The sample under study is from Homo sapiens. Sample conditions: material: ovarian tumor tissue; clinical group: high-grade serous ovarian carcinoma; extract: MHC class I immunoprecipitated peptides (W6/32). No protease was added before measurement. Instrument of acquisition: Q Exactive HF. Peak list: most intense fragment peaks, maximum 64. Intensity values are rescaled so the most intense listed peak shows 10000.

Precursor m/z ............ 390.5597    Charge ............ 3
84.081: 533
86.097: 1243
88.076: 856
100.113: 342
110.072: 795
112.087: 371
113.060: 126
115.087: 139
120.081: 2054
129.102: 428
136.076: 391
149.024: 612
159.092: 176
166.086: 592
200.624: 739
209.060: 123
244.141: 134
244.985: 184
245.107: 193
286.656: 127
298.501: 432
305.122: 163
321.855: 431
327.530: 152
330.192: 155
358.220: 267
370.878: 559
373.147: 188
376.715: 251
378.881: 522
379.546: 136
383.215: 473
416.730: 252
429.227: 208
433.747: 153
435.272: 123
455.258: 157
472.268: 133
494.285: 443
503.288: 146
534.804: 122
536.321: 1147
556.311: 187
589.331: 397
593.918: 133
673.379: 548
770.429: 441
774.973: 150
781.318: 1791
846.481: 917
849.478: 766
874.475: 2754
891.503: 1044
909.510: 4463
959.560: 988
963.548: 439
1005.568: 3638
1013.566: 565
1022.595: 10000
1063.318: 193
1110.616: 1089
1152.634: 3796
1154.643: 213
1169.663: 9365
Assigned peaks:
y1	166.086
y3	435.272
y4	536.321
y5	673.379
y6	770.429
y8	1013.566
b2	244.141
b3^2+	200.624
b7	891.503
y6-18^2+	376.715
y7-17	909.510
y7-17^2+	455.258
b3-17	383.215
b7-17	874.475
b8-17^2+	494.285
p	1169.663
L/I immonium	86.097
H immonium	110.072
R-17 immonium	112.087
F immonium	120.081
Best match: RSRPHTRLF, 0.99
Mods: none; Chemical formula: C51H84N20O12; Precursor error: -0.4 ppm; Explained intensity: 46%; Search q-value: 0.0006; Source protein: Protein mono-ADP-ribosyltransferase PARP4 (PARP4, Q9UKK3); Order not fixed by the main ion series: none